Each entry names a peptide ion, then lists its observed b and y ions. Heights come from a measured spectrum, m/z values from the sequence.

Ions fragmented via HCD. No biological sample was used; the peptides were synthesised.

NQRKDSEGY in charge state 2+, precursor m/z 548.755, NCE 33
[182.081,100] y1+
[239.103,71] y2+
[243.109,11] b2+
[321.670,8] b5++
[365.186,7] b6++
[368.145,3] y3+
[399.210,18] b3+
[429.707,35] b7++
[455.177,4] y4+
[458.218,30] b8++
[491.733,11] y8++
[527.305,17] b4+
[642.332,44] b5+
[698.299,4] y6+
[729.364,20] b6+
[854.400,19] y7+
[858.406,34] b7+
[915.428,23] b8+

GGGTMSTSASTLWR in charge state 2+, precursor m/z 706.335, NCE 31
[115.050,2] b2+
[172.072,4] b3+
[175.119,9] y1+
[273.119,16] b4+
[361.198,9] y2+
[404.160,4] b5+
[474.282,5] y3+
[491.192,2] b6+
[575.330,6] y4+
[662.362,24] y5+
[733.399,26] y6+
[820.431,52] y7+
[921.479,56] y8+
[1008.511,100] y9+
[1139.551,34] y10+
[1240.599,1] y11+
[1297.620,1] y12+

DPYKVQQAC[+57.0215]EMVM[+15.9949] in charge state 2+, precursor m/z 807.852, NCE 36
[166.053,100] y1+
[213.087,85] b2+
[265.122,12] y2+
[376.150,56] b3+
[396.162,12] y3+
[430.219,10] b7++
[465.738,15] b8++
[504.245,25] b4+
[603.314,25] b5+
[731.372,14] b6+

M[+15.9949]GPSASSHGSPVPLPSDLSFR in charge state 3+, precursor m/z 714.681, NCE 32
[175.119,8] y1+
[205.064,8] b2+
[409.219,3] y3+
[411.211,36] y7++
[414.669,1] b9++
[458.185,15] b10++
[460.186,1] b5+
[467.753,2] y8++
[506.711,13] b11++
[516.280,6] y9++
[522.303,17] y4+
[556.245,9] b12++
[604.772,6] b13++
[637.330,5] y5+
[686.367,1] y13++
[724.362,12] y6+
[754.896,1] y14++
[771.309,2] b8+
[821.415,100] y7+
[828.331,2] b9+
[841.928,1] y16++
[877.447,3] y17++
[915.362,16] b10+
[920.963,1] y18++
[934.499,9] y8+
[969.489,4] y19++
[998.000,3] y20++
[1031.552,75] y9+
[1111.484,23] b12+
[1130.620,3] y10+
[1227.673,8] y11+
[1321.620,2] b14+
[1371.727,2] y13+

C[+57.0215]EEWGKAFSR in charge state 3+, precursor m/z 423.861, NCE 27
[175.119,35] y1+
[262.151,15] y2+
[290.081,21] b2+
[304.679,12] y5++
[333.190,44] y6++
[409.219,47] y3+
[419.123,18] b3+
[426.230,59] y7++
[480.257,100] y4+
[490.751,38] y8++
[555.272,63] y9++
[608.352,9] y5+
[662.224,7] b5+
[665.373,37] y6+
[851.452,4] y7+

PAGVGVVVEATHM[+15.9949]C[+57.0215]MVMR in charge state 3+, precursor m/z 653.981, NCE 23
[169.097,22] b2+
[175.119,3] y1+
[226.119,12] b3+
[325.187,33] b4+
[382.208,4] b5+
[481.277,11] b6+
[490.700,3] y7++
[541.224,3] y8++
[559.304,4] b12++
[641.264,4] y10++
[690.798,14] y11++
[740.332,32] y12++
[789.867,16] y13++
[818.377,100] y14++
[867.912,9] y15++
[896.422,64] y16++
[931.941,30] y17++

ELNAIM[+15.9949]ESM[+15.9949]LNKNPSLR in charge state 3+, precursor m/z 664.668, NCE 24
[175.119,4] y1+
[236.648,2] y4++
[243.134,10] b2+
[357.177,5] b3+
[414.738,3] y7++
[428.214,6] b4+
[471.280,2] y8++
[472.288,9] y4+
[541.298,4] b5+
[544.798,3] y9++
[586.331,5] y5+
[588.314,14] y10++
[652.835,24] y11++
[688.333,2] b6+
[726.353,100] y12++
[782.895,61] y13++
[818.413,33] y14++
[852.900,2] b15++
[875.435,57] y15++
[909.442,3] b16++

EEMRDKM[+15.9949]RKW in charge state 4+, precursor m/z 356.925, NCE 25
[205.097,10] y1+
[255.479,5] y5+++
[318.668,8] y4++
[345.855,77] y7+++
[382.715,18] y5++
[389.536,100] y8+++
[407.534,71] b9+++
[432.550,37] y9+++
[440.229,11] y6++

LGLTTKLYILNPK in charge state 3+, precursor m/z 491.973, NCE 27
[147.113,1] y1+
[171.113,10] b2+
[236.150,1] y4++
[244.166,13] y2+
[284.197,2] b3+
[292.692,1] y5++
[358.208,6] y3+
[364.239,1] b7++
[374.224,1] y6++
[385.245,1] b4+
[430.766,1] y7++
[445.771,1] b8++
[471.293,11] y4+
[494.813,5] y8++
[502.313,1] b9++
[545.337,8] y9++
[584.377,11] y5+
[595.861,34] y10++
[614.387,5] b6+
[652.403,29] y11++
[680.914,100] y12++
[727.471,4] b7+
[747.440,14] y6+
[860.524,12] y7+
[890.535,5] b8+
[988.619,3] y8+
[1003.619,2] b9+
[1089.667,1] y9+
[1190.714,1] y10+

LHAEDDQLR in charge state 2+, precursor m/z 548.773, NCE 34
[175.119,14] y1+
[251.150,69] b2+
[288.203,2] y2+
[322.187,12] b3+
[416.262,14] y3+
[451.230,2] b4+
[492.231,85] y8++
[566.257,2] b5+
[646.315,9] y5+
[681.284,1] b6+
[775.358,24] y6+
[809.342,2] b7+
[846.395,100] y7+
[983.454,3] y8+

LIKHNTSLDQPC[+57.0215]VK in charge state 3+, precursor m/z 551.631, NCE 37
[147.113,24] y1+
[227.175,8] b2+
[246.181,13] y2+
[252.136,4] y4++
[303.690,3] b5++
[354.214,5] b6++
[397.730,3] b7++
[406.212,16] y3+
[503.265,100] y4+
[511.785,5] b9++
[606.372,3] b5+
[631.323,11] y5+
[649.812,7] y11++
[704.356,3] b12++
[713.859,4] y12++
[746.350,28] y6+
[794.452,6] b7+
[859.434,11] y7+
[946.466,9] y8+
[1022.563,3] b9+
[1047.514,5] y9+
[1161.557,7] y10+

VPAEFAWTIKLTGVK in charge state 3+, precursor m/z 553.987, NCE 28
[147.113,11] y1+
[197.128,17] b2+
[246.181,1] y2+
[268.166,3] b3+
[303.203,2] y3+
[323.218,3] y6++
[379.760,4] y7++
[397.208,4] b4+
[404.250,4] y4+
[430.284,3] y8++
[517.334,10] y5+
[523.324,6] y9++
[544.277,1] b5+
[558.842,9] y10++
[615.314,2] b6+
[632.377,26] y11++
[645.429,11] y6+
[696.898,39] y12++
[707.890,2] b13++
[732.417,100] y13++
[757.424,1] b14++
[758.513,6] y7+
[780.943,83] y14++
[801.393,2] b7+
[859.561,8] y8+
[902.441,1] b8+
[1015.525,1] b9+
[1045.641,6] y9+
[1116.678,3] y10+
[1263.746,2] y11+
[1392.789,1] y12+

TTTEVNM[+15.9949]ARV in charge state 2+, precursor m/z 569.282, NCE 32
[203.103,70] b2+
[274.187,7] y2+
[345.224,16] y3+
[353.189,5] y6++
[433.193,11] b4+
[468.234,9] y8++
[492.260,15] y4+
[606.303,96] y5+
[705.371,96] y6+
[834.414,65] y7+
[935.461,100] y8+
[1036.509,7] y9+

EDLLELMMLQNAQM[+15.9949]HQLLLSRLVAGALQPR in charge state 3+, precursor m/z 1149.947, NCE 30
[175.119,5] y1+
[245.077,32] b2+
[272.172,16] y2+
[358.161,81] b3+
[471.245,39] b4+
[584.352,23] y5+
[600.288,59] b5+
[640.893,20] y12++
[697.436,14] y13++
[712.410,6] y7+
[713.372,50] b6+
[753.978,13] y14++
[818.007,15] y15++
[844.412,31] b7+
[886.536,26] y16++
[924.562,3] y9+
[960.054,5] y17++
[975.453,13] b8+
[1024.083,7] y18++
[1059.602,11] y19++
[1088.537,8] b9+
[1116.623,26] y20++
[1180.653,29] y21++
[1237.195,19] y22++
[1302.715,36] y23++
[1368.235,29] y24++
[1368.716,100] b23++
[1424.777,17] y25++
[1489.298,8] y26++